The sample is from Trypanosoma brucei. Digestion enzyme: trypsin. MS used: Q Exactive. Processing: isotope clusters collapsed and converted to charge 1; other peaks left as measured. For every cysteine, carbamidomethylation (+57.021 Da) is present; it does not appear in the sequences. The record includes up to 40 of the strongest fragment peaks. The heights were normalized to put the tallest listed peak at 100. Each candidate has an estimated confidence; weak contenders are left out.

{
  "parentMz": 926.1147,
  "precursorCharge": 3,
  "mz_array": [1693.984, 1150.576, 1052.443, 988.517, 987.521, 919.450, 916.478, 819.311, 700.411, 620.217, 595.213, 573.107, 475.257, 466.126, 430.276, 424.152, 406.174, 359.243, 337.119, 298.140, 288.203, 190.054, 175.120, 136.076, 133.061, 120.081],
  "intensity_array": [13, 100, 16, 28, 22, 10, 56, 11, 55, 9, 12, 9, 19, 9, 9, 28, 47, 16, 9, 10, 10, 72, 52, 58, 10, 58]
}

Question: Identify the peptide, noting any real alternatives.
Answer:
1. (ac)-M(ox)FSGNPYITPAEFIYASEGNVAALR - 0.99

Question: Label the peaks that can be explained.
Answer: 175.120 y1, 288.203 y2, 359.243 y3, 430.276 y4, 700.411 y7, 916.478 y9, 987.521 y10, 1150.576 y11, 190.054 b1, 337.119 b2, 424.152 b3, 595.213 b5, 1052.443 b9-NH3, 298.140 internal-PAE, 406.174 internal-FSGN, 475.257 internal-PYIT, 120.081 imm F, 136.076 imm Y